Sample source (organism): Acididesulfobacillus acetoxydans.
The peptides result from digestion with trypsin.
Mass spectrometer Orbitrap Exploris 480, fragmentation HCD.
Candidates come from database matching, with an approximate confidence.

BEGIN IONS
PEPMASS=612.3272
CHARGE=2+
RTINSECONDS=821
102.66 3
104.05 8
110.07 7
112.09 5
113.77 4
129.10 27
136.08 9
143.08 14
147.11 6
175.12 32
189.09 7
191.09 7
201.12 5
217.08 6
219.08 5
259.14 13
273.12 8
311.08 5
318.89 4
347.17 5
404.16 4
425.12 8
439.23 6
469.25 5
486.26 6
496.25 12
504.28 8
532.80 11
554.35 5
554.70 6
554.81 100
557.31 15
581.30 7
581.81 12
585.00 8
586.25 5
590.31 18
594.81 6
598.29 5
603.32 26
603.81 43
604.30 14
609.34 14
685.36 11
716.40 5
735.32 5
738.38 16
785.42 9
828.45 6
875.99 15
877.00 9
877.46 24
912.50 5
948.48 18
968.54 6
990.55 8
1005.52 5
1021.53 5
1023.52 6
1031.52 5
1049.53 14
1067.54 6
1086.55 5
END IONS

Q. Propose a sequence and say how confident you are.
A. DTIREIGYTR (confident, 99%)

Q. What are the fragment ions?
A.
- y9^2+, 554.81
- precursor-NH3^2+, 603.81
- y1, 175.12
- precursor-H2O^2+, 603.32
- y7-NH3, 877.46
- b8, 948.48
- y6, 738.38
- y5, 609.34
- b9, 1049.53
- y2-NH3, 259.14
- y4, 496.25
- imm Y, 136.08
- b7, 785.42
- y8-NH3, 990.55
- y8^2+, 504.28
- a2, 189.09
- b4, 486.26
- y3, 439.23
- b2, 217.08
- imm R-NH3, 112.09
- b9-H2O, 1031.52
- b4-NH3, 469.25
- a9, 1021.53
- b5-NH3, 598.29

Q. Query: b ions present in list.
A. b2, b4, b7, b8 and b9.

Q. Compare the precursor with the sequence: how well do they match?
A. +7.6 ppm, based on a calculated m/z of 612.3226.